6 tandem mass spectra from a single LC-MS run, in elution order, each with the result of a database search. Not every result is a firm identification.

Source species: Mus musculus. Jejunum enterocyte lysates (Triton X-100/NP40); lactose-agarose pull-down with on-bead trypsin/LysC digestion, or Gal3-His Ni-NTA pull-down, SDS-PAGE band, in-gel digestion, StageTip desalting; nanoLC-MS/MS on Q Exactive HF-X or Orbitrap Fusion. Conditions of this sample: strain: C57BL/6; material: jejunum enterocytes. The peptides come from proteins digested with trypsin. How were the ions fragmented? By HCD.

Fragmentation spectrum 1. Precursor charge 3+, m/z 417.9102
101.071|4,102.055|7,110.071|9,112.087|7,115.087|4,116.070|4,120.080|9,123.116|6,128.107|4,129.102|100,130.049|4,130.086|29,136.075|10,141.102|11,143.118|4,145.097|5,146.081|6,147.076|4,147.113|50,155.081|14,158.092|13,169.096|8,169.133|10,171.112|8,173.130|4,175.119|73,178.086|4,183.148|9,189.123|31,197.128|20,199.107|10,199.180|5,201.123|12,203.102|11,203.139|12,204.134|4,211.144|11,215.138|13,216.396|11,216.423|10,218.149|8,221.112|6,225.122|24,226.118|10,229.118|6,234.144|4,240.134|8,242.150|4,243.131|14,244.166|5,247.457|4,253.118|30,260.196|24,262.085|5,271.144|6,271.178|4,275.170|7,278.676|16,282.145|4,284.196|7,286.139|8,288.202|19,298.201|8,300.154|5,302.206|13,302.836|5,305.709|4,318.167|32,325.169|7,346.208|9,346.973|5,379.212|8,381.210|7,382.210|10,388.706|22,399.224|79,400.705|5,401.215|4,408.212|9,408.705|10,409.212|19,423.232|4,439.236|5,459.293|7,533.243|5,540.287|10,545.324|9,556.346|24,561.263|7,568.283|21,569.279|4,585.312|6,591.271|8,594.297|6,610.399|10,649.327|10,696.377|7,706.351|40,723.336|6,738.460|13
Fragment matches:
147.113 y1 +K
218.149 y2 +A
275.170 y3 +G
346.208 y4 +A
459.293 y5 +L
556.346 y6 +P
278.676 y6^2+
439.236 b4
568.283 b5 +E
696.377 b6 +K
129.102 y1-H2O
130.086 y1-NH3
201.123 y2-NH3
388.706 b7-NH3^2+
540.287 a5
101.071 Q immonium
102.055 E immonium
112.087 R-NH3 immonium
Rank 1: [Delta:H(2)C(2)]-RAQGEKPLAGAK, 0.75; alternatively other, 0.25

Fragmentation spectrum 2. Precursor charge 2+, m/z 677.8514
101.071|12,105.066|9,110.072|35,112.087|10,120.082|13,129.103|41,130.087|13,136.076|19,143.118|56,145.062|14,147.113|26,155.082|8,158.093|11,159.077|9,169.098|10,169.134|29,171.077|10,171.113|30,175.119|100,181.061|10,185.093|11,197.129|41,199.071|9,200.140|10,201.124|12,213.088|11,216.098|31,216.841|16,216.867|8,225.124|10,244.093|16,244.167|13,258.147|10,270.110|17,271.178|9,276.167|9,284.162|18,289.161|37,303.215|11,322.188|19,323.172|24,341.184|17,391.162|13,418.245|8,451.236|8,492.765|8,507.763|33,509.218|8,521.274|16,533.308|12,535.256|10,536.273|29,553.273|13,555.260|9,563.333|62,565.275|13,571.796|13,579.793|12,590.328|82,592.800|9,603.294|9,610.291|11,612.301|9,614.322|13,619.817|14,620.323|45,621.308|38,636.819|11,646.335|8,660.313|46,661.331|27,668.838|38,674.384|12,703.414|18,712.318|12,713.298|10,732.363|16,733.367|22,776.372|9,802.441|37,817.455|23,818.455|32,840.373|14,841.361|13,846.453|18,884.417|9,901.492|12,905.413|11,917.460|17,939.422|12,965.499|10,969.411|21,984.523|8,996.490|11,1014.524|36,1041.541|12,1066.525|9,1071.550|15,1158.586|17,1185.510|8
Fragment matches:
175.119 y1 +R
303.215 y2 +K
674.384 y5 +EEI
802.441 y7 +GA
917.460 y8 +D
1014.524 y9 +P
507.763 y9^2+
1071.550 y10 +G
536.273 y10^2+
1158.586 y11 +S
579.793 y11^2+
197.129 b2 +[Delta:H(2)C(2)]-LG
284.162 b3 +S
341.184 b4 +G
610.291 b7 +PDG
939.422 b10 +AEE
158.093 y1-NH3
323.172 b4-H2O
535.256 b6-H2O
169.134 a2
668.838 parent-H2O^2+
244.093 int(DGA)
270.110 int(GPD)
112.087 R-NH3 immonium
Rank 1: [Delta:H(2)C(2)]-LGSGPDGAEEIKR, 0.25; alternatively other, 0.75

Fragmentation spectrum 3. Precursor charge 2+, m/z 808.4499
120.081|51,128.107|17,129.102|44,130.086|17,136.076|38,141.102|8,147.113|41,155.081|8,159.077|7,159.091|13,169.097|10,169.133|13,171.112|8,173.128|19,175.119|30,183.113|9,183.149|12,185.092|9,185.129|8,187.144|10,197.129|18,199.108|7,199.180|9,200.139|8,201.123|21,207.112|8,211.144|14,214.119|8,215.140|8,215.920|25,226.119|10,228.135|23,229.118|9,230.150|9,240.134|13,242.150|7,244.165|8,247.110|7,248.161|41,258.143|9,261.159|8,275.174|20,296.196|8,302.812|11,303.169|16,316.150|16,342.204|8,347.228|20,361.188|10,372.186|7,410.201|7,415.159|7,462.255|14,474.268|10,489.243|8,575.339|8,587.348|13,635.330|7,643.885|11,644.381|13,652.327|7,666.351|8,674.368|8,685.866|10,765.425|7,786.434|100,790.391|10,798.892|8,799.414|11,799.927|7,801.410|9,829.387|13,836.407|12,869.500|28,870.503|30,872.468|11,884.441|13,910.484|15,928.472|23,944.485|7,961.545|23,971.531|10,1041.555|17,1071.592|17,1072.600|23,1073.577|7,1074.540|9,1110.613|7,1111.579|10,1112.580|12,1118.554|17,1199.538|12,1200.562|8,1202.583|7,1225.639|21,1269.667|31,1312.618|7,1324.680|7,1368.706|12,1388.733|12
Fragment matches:
147.113 y1 +K
248.161 y2 +T
347.228 y3 +V
462.255 y4 +D
575.339 y5 +L
643.885 y11^2+
928.472 b8
1041.555 b9 +I
1269.667 b11 +LD
129.102 y1-H2O
130.086 y1-NH3
230.150 y2-H2O
799.927 parent-NH3^2+
644.381 y11^2+ M+1
Rank 1: [Delta:H(2)C(2)]-TSDRLETVILDVTK, 0.80; alternatively other, 0.20

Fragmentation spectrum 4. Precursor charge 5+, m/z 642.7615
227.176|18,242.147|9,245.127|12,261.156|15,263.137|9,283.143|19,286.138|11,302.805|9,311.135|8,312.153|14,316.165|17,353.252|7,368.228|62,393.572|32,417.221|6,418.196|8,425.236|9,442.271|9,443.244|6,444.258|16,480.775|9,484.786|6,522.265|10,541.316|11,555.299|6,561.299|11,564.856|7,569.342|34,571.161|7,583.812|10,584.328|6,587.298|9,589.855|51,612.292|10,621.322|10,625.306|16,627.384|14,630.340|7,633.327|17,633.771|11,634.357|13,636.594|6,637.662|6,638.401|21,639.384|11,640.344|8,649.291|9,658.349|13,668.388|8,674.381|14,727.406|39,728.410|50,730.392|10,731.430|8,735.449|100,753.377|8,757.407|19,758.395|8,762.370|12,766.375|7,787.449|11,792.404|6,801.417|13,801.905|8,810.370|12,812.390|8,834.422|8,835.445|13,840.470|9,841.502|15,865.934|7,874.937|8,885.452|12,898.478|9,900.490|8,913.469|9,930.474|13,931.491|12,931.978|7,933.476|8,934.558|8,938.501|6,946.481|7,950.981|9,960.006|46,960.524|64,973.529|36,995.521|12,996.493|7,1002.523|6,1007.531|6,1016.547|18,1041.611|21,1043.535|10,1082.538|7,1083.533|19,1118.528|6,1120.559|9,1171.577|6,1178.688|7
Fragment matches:
442.271 y4
638.401 y6 +PV
735.449 y7 +P
368.228 y7^2+
1178.688 y11
589.855 y11^2+
393.572 y11^3+
286.138 b3 +GS[Formyl]L
522.265 b5 +VH
801.417 b15^2+
874.937 b16^2+ +F
931.491 b17^2+ +L
621.322 b17^3+
960.006 b18^2+ +G
640.344 b18^3+
1016.547 b19^2+ +I
731.430 b7-H2O
792.404 b15-H2O^2+
865.934 b16-H2O^2+
950.981 b18-H2O^2+
1007.531 b19-H2O^2+
316.165 int(PFA)
444.258 int(PFAK)
541.316 int(PFAKP)
Rank 1: GS[Formyl]LVHVKDTDIAVHTFLGIPFAKPPVGPLR, 0.30; alternatively [Formyl]-GSLVHVKDTDIAVHTFLGIPFAKPPVGPLR, 0.05; alternatively other, 0.65
Localization is not certain.

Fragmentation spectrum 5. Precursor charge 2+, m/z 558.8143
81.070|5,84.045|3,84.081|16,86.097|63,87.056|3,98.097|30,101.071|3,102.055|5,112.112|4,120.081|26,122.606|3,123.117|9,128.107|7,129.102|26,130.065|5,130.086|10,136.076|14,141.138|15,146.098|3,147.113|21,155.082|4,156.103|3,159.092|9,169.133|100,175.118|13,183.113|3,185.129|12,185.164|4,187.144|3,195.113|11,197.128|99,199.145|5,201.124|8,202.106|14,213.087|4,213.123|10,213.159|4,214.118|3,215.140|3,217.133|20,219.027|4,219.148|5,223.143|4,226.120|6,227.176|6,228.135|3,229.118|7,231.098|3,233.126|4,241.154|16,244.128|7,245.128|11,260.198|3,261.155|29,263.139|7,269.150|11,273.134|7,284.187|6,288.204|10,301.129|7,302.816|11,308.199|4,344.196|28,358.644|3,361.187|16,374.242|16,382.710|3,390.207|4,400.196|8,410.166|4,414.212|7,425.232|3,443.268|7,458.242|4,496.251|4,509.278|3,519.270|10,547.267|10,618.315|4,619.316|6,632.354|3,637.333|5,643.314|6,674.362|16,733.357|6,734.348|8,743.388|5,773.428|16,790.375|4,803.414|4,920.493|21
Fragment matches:
147.113 y1 +K
261.155 y2 +N
374.242 y3 +I
674.362 y5 +NW
773.428 y6 +V
920.493 y7 +F
197.128 b2 +[Delta:H(2)C(2)]-VA
344.196 b3 +F
443.268 b4 +V
743.388 b6 +NW
129.102 y1-H2O
130.086 y1-NH3
244.128 y2-NH3
98.097 a1
169.133 a2
214.118 int(VN)
228.135 int(IN)
273.134 int(NW-CO)
301.129 int(NW)
361.187 int(FVN)
400.196 int(VNW)
414.212 int(NWI)
547.267 int(FVNW)
84.081 K-NH3 immonium
86.097 L/I immonium
87.056 N immonium
120.081 F immonium
159.092 W immonium
Rank 1: [Delta:H(2)C(2)]-VAFVNWINK, 0.85; alternatively other, 0.15
Modifications: an acetaldehyde adduct on the N-terminus
Protein's organism: Mus musculus

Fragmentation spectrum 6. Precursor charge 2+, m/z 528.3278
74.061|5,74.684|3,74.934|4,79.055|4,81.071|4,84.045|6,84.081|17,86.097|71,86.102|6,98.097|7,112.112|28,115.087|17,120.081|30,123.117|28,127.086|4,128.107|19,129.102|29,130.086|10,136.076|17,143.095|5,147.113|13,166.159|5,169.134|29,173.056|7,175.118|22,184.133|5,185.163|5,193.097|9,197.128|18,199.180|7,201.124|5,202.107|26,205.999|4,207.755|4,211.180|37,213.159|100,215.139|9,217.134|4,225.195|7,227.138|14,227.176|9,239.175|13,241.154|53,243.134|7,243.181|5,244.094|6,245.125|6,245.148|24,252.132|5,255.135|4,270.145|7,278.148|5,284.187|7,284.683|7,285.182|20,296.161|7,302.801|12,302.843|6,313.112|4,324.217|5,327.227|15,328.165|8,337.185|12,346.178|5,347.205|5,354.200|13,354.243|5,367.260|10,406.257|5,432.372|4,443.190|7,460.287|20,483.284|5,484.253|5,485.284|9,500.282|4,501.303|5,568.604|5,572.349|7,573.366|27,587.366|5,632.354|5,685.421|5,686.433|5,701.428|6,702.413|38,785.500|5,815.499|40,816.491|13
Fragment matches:
175.118 y1 +R
347.205 y3 +AT
460.287 y4 +L
573.366 y5 +I
702.413 y6 +E
815.499 y7 +I
241.154 b2 +[Delta:H(2)C(2)]-TL
354.243 b3 +I
483.284 b4 +E
213.159 a2
74.061 T immonium
84.045 E-H2O immonium
86.097 L/I immonium
Rank 1: [Delta:H(2)C(2)]-TLIEILATR, 0.70; alternatively other, 0.30